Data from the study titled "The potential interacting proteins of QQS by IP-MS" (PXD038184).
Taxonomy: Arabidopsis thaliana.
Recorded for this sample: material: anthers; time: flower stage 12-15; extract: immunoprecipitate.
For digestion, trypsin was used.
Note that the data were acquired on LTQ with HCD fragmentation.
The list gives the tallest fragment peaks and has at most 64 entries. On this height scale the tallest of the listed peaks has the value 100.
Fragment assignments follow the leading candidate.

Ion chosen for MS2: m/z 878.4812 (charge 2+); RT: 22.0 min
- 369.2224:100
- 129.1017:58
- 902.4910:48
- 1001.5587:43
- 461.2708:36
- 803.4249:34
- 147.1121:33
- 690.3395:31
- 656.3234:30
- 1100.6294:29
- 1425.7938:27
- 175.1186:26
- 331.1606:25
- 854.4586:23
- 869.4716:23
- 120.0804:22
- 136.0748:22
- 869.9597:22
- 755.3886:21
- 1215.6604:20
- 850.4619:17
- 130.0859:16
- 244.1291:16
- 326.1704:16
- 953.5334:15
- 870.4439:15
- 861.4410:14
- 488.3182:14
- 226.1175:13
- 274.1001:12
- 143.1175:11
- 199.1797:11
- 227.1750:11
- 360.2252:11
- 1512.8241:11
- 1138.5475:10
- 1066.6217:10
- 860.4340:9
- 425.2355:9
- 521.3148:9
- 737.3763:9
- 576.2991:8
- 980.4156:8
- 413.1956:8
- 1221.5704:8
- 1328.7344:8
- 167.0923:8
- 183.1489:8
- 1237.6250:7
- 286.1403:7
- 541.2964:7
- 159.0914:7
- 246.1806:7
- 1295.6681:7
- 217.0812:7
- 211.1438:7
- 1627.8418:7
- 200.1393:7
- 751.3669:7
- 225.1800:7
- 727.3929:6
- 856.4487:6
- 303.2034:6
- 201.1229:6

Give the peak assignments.
147.11 -> y(1) +K; 246.18 -> y(2) +V; 303.20 -> y(3) +G; 360.23 -> y(4) +G; 461.27 -> y(5) +T; 576.30 -> y(6) +D; 690.34 -> y(7) +N; 803.42 -> y(8) +I; 902.49 -> y(9) +V; 1001.56 -> y(10) +V; 1100.63 -> y(11) +V; 1215.66 -> y(12) +D; 1328.73 -> y(13) +L; 1425.79 -> y(14) +P; 1512.82 -> y(15) +S; 1627.84 -> y(16) +D; 244.13 -> b(2) +KD; 331.16 -> b(3) +S; 541.30 -> b(5) +PL; 656.32 -> b(6) +D; 755.39 -> b(7) +V; 854.46 -> b(8) +V; 953.53 -> b(9) +V; 1066.62 -> b(10) +I; 1295.67 -> b(12) +ND; 129.10 -> y(1)-H2O; 130.09 -> y(1)-NH3; 226.12 -> b(2)-H2O; 737.38 -> b(7)-H2O; 727.39 -> a(7); 869.47 -> precursor-H2O²⁺; 869.96 -> precursor-NH3²⁺; 183.15 -> int. PL-CO; 211.14 -> int. PL; 217.08 -> int. DT; 326.17 -> int. PLD; 425.24 -> int. PLDV

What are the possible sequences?
KDSPLDVVVINDTGGVK, 0.99

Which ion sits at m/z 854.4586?
Identity of m/z 854.4586: b(8) - the first 8 residues (KDSPLDVV), charge 1+.